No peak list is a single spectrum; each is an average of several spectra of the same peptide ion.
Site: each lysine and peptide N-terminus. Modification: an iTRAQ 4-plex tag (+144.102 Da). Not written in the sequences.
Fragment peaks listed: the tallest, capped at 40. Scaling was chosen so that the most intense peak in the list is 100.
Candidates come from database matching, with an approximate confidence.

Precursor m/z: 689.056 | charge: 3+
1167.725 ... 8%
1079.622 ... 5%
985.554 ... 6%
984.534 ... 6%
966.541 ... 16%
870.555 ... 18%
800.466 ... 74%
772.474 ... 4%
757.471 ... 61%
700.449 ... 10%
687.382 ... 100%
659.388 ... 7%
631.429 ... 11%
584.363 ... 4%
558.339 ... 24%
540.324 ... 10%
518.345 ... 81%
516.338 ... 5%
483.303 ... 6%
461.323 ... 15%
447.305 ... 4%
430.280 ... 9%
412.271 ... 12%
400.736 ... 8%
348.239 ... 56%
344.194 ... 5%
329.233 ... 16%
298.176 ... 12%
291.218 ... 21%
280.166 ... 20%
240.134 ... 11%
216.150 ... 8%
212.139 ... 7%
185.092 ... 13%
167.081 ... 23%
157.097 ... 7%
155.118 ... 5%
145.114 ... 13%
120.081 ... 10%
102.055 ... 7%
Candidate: AITQELPSLLGS(ph)IGLGK (prob. 99%)
Calculated monoisotopic mass: 2064.1475 Da
Backbone bonds with an ion: 11 of 16
Assignments: y1 = 291.218, y2 = 348.239, y3 = 461.323, y4 = 518.345, y5 = 631.429, b1 = 216.150, b2 = 329.233, b3 = 430.280, b4 = 558.339, b5 = 687.382, b6 = 800.466, y6-H3PO4 = 700.449, y7-H3PO4 = 757.471, y8-H3PO4 = 870.555, y11-H3PO4 = 1167.725, y11-H3PO4^2 = 584.363, b3-H2O = 412.271, b4-H2O = 540.324, b8-H2O = 966.541, b9-H2O = 1079.622, a5 = 659.388, a6 = 772.474, int. PS-CO = 157.097, int. PS-H2O = 167.081, int. PS = 185.092, int. LPS-H2O = 280.166, int. LPS = 298.176, imm(E) = 102.055, cleaved tag = 145.114

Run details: Source organism: Mus musculus. Fragmentation: HCD.